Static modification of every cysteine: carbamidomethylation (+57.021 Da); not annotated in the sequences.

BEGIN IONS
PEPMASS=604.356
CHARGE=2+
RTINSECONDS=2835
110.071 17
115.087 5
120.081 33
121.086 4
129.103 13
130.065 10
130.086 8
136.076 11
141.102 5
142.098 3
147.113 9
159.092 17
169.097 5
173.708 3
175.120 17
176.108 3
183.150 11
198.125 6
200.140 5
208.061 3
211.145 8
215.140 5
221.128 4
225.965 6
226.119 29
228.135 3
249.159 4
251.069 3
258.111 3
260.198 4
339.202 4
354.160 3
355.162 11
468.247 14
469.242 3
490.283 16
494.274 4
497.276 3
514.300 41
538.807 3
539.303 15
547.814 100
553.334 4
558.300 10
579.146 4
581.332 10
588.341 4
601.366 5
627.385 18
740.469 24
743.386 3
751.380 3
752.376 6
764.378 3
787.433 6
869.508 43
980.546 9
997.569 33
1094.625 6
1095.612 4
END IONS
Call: IPQELLPIER (0.99)
Chemical formula: C55H94N14O16; Monoisotopic mass: 1206.6972 Da; Neutral mass: 1206.697 Da; Stretches of unproven order: P7-E9
Annotated peaks: 175.120 is y1; 183.150 is a2; 198.125 is internal-PQ-28; 211.145 is b2; 226.119 is internal-PQ; 258.111 is internal-QE; 339.202 is b3; 355.162 is internal-PQE; 468.247 is b4; 490.283 is y8-18^2; 497.276 is y4-17; 514.300 is y4; 538.807 is y9-18^2; 539.303 is y9-17^2; 547.814 is y9^2; 553.334 is a5; 581.332 is b5; 627.385 is y5; 740.469 is y6; 869.508 is y7; 980.546 is y8-17; 997.569 is y8; 1094.625 is y9

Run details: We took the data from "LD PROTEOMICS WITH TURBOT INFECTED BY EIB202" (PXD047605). The origin of the sample is Scophthalmus maximus. Sample conditions: material: liver lipid droplets; time: 48 hours post-injection; treatment: PBS injection (control). For digestion, trypsin was used. The measurements used Q Exactive HF as the mass spectrometer and HCD for fragmentation.